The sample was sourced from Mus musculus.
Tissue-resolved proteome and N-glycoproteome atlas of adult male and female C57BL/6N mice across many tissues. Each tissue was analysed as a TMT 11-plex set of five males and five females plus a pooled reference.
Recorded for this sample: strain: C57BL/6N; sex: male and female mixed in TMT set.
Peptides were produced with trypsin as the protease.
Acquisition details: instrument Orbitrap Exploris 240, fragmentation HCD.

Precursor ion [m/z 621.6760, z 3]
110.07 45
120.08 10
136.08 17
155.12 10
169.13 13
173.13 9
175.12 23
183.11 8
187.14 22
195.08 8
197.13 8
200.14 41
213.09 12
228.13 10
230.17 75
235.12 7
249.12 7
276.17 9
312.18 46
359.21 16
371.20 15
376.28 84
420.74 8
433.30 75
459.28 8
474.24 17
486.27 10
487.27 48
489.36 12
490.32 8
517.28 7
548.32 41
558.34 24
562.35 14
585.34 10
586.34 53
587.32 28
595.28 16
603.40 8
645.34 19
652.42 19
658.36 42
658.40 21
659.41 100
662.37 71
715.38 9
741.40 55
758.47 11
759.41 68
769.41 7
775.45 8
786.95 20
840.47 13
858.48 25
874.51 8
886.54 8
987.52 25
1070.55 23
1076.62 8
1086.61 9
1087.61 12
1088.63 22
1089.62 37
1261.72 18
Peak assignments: 376.28 -> y1 +K[TMT6plex], 433.30 -> y2 +G, 548.32 -> y3 +N[Deamidated], 662.37 -> y4 +N, 775.45 -> y5 +I, 474.24 -> b2 +[TMT6plex]-DE, 587.32 -> b3 +I, 658.36 -> b4 +A, 759.41 -> b5 +T, 858.48 -> b6 +V, 987.52 -> b7 +E, 645.34 -> y4-NH3, 741.40 -> b5-H2O, 840.47 -> b6-H2O, 1070.55 -> b8-H2O, 230.17 -> cleaved tag
Best match: [TMT6plex]-DEIATVETINN[Deamidated]GK[TMT6plex] - high
Modified residues: a TMT 6/10/11-plex tag on the N-terminus, deamidation on N11 and a TMT 6/10/11-plex tag on K13 | Molecular formula: C74[13C]8H137N17[15N]2O29 | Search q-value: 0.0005 | Source protein: 4-trimethylaminobutyraldehyde dehydrogenase (Aldh9a1, Q9JLJ2) | Protein positions: 89-101 | Organism: Mus musculus | Precursor neutral mass: 1862.006 Da | Order not shown by the fragments: D1-E2